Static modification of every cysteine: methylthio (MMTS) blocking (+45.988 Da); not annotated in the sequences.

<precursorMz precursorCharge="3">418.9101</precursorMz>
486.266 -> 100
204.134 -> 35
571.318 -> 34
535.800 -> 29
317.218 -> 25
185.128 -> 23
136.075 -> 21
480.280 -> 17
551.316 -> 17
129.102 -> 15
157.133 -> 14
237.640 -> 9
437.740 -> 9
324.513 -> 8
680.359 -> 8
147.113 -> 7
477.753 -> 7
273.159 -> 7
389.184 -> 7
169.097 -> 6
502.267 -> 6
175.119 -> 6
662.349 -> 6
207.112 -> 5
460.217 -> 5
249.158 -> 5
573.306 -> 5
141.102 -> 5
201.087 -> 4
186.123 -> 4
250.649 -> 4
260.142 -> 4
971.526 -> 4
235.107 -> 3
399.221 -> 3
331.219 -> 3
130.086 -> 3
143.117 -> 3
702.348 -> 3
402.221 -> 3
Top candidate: IAVPALTEERR - 0.99
Molecular formula: C54H95N17O17 | Theoretical neutral mass: 1253.7092 Da | Error: -0.6 ppm | Order not shown by the fragments: L6-E9
Fragment assignments:
486.266 -> 100 "y8 2+"
204.134 -> 35 "?"
571.318 -> 34 "y10 2+"
535.800 -> 29 "y9 2+"
317.218 -> 25 "?"
185.128 -> 23 "b2"
136.075 -> 21 "?"
480.280 -> 17 "?"
551.316 -> 17 "?"
129.102 -> 15 "?"
157.133 -> 14 "a2"
237.640 -> 9 "?"
437.740 -> 9 "y7 2+"
324.513 -> 8 "y8 3+"
680.359 -> 8 "?"
147.113 -> 7 "?"
477.753 -> 7 "y8-NH3 2+"
273.159 -> 7 "?"
389.184 -> 7 "?"
169.097 -> 6 "int(PA)"
502.267 -> 6 "?"
175.119 -> 6 "y1"
662.349 -> 6 "?"
207.112 -> 5 "?"
460.217 -> 5 "?"
249.158 -> 5 "?"
573.306 -> 5 "?"
141.102 -> 5 "int(PA-CO)"
201.087 -> 4 "?"
186.123 -> 4 "?"
250.649 -> 4 "?"
260.142 -> 4 "?"
971.526 -> 4 "y8"
235.107 -> 3 "?"
399.221 -> 3 "?"
331.219 -> 3 "y2"
130.086 -> 3 "?"
143.117 -> 3 "?"
702.348 -> 3 "?"
402.221 -> 3 "y6 2+"

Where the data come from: The proteins underwent trypsin digestion. MS/MS fragmentation: HCD.